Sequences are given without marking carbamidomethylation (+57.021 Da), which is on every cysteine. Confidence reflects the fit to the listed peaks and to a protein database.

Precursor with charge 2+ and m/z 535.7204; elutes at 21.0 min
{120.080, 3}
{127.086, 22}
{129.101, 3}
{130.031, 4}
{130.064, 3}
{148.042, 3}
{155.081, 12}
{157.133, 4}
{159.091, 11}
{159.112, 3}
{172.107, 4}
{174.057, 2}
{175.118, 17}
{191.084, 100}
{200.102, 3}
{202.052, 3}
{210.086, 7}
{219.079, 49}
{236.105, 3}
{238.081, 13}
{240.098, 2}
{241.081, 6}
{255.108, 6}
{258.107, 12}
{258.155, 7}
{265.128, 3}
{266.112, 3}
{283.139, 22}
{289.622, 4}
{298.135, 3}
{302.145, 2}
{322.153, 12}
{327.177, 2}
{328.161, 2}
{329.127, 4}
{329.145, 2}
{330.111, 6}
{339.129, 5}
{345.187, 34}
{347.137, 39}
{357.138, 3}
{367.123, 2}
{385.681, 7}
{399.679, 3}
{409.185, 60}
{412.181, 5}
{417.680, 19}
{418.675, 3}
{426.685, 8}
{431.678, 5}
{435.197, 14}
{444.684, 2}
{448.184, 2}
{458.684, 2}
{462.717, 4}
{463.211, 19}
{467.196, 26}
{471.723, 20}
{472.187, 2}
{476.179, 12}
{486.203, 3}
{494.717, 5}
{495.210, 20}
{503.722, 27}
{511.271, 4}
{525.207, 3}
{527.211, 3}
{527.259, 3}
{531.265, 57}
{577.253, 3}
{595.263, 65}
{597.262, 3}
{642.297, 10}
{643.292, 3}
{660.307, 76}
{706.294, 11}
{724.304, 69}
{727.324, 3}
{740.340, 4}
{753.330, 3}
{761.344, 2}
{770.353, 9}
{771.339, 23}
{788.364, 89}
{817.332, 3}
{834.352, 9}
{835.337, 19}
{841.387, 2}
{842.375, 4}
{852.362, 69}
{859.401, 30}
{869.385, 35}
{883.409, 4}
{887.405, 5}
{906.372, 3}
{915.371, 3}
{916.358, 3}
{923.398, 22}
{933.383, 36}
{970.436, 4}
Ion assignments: 175.118 [y1], 322.153 [y2], 409.185 [y3], 595.263 [y4], 298.135 [y4++], 724.304 [y5], 852.362 [y6], 426.685 [y6++], 923.398 [y7], 219.079 [b2], 347.137 [b3], 476.179 [b4], 258.155 [y2-CH4SO], 345.187 [y3-CH4SO], 531.265 [y4-CH4SO], 577.253 [y4-H2O], 289.622 [y4-NH3++], 660.307 [y5-CH4SO], 706.294 [y5-H2O], 788.364 [y6-CH4SO], 834.352 [y6-H2O], 835.337 [y6-NH3], 417.680 [y6-H2O++], 859.401 [y7-CH4SO], 906.372 [y7-NH3], 155.081 [b2-CH4SO], 283.139 [b3-CH4SO], 329.127 [b3-H2O], 330.111 [b3-NH3], 412.181 [b4-CH4SO], 191.084 [a2], 448.184 [a4], 503.722 [precursor-CH4SO++], 527.211 [precursor-NH3++], 172.107 [int. AQ-CO], 200.102 [int. AQ], 240.098 [int. QE-H2O], 258.107 [int. QE], 329.145 [int. AQE], 159.091 [imm W]
Possible identities:
* M[+15.9949]AQEWSM[+15.9949]R (prob. 0.99)
Mods: oxidation on M1 and oxidation on M7
Calculated monoisotopic mass: 1069.4321 Da
Mass error: -5.5 ppm
Protein match: DNA gyrase subunit A (gyrA, A5FGR8)
Location: 91-98
Residues the ladder does not order: none

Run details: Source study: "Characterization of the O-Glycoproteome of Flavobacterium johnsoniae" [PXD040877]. Taxon: Flavobacterium johnsoniae UW101. Recorded for this sample: strain: UW101; material: soluble fraction; extract: SDS-PAGE gel bands, trypsin digest. The proteins underwent trypsin digestion. MS used: Orbitrap Fusion Lumos.